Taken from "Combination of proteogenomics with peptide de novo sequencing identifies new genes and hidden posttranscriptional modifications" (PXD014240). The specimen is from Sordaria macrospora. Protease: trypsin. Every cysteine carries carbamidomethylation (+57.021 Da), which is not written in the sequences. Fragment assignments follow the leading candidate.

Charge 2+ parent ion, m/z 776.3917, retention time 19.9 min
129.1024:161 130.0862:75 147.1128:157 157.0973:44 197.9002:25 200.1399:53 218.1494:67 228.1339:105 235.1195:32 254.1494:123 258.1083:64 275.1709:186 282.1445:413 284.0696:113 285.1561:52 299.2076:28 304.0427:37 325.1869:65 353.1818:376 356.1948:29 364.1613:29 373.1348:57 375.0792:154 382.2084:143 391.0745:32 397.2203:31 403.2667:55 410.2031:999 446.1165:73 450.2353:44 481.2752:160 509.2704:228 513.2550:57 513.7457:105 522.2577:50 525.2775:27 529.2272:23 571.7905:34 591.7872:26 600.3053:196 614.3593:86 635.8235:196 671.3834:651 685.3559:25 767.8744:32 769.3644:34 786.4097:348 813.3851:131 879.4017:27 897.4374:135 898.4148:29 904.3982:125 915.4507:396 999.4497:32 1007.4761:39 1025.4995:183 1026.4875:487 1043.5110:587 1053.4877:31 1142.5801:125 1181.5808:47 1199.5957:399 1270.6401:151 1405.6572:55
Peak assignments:
y_1 +K: 147.1128
y_2 +A: 218.1494
y_3 +G: 275.1709
y_4 +K: 403.2667
y_6 +PN: 614.3593
y_7 +G: 671.3834
y_8 +D: 786.4097
y_9 +E: 915.4507
y_10 +Q: 1043.5110
y_10^2: 522.2577
y_11 +V: 1142.5801
y_11^2: 571.7905
y_12 +G: 1199.5957
y_12^2: 600.3053
y_13 +A: 1270.6401
y_13^2: 635.8235
y_14^2 +V: 685.3559
b_3 +(-17.03)-QAV: 282.1445
b_4 +A: 353.1818
b_5 +G: 410.2031
b_6 +V: 509.2704
b_15: 1405.6572
y_1-18: 129.1024
y_1-17: 130.0862
y_2-18: 200.1399
y_9-18: 897.4374
y_10-18: 1025.4995
y_10-17: 1026.4875
y_10-18^2: 513.2550
y_10-17^2: 513.7457
y_12-18: 1181.5808
y_12-17^2: 591.7872
a_3: 254.1494
a_4: 325.1869
a_5: 382.2084
a_6: 481.2752
precursor-17^2: 767.8744
GV internal: 157.0973
VQ internal: 228.1339
QE internal: 258.1083
GVQ internal: 285.1561
AGVQ internal: 356.1948
QED internal: 373.1348
GPNK internal: 397.2203
Rank 1: (-17.03)-QAVAGVQEDGPNKGAK (confidence 99%)
Mass error: -0.0 ppm
Explained intensity: 88%
Backbone bonds with an ion: 13 of 15
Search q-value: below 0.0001
Source protein: AMP-dependent synthetase/ligase domain-containing protein (SMACR_03238, A0A8S8ZUA7)
Position in protein: 111-126
Species: Sordaria macrospora
Stretches of unproven order: Q1-A2, P11-N12